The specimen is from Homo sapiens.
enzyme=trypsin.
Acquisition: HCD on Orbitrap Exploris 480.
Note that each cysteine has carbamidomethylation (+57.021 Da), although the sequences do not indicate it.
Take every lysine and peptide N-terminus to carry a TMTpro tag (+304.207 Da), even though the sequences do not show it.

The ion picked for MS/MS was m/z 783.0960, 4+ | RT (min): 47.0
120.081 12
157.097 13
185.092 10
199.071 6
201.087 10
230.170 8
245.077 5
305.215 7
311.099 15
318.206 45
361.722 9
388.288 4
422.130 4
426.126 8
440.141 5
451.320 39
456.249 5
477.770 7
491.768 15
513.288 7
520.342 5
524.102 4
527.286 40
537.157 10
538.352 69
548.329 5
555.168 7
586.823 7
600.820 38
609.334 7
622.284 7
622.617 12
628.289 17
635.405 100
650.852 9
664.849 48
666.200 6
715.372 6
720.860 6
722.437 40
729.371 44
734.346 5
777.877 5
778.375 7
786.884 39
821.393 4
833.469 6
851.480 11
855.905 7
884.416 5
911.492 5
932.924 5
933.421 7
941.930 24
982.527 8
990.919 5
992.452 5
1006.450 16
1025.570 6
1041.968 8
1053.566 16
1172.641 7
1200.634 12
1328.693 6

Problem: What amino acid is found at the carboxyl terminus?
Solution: K, that is, lysine.

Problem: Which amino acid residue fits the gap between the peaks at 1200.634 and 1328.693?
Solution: The match is glutamine (Q): gap 128.059, residue mass 128.059.

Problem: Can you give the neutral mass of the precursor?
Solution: 3128.355 Da, which is the difference m/z − 1.00728 multiplied by 4.

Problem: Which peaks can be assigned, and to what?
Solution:
ion	m/z
y1 +K	451.320
y2 +S	538.352
y3 +P	635.405
y3++	318.206
y4 +S	722.437
y4++	361.722
y5 +E	851.480
b5	911.492
b5++	456.249
b6 +A	982.527
b6++	491.768
b7 +A	1053.566
b7++	527.286
b8 +F	1200.634
b8++	600.820
b9 +Q	1328.693
b9++	664.849
b10++ +E	729.371
b11++ +D	786.884
y2-H2O	520.342
y5-H2O	833.469
b10-NH3++	720.860
b11-H2O++	777.877
b11-NH3++	778.375
b12-H3PO4++	821.393
b15-H3PO4++	990.919
a7	1025.570
a8	1172.641
int(SP-CO)	157.097
int(SP)	185.092
int(EA)	201.087
int(ED)	245.077
imm F	120.081
tag ion	305.215

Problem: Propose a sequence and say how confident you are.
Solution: RTEGYAAFQEDS[Phospho]S[Phospho]GDEAESPSK
Reliability: secure
Lower-ranked matches: -

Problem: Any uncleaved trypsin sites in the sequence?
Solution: Cleavage did not occur after R1; the total is 1.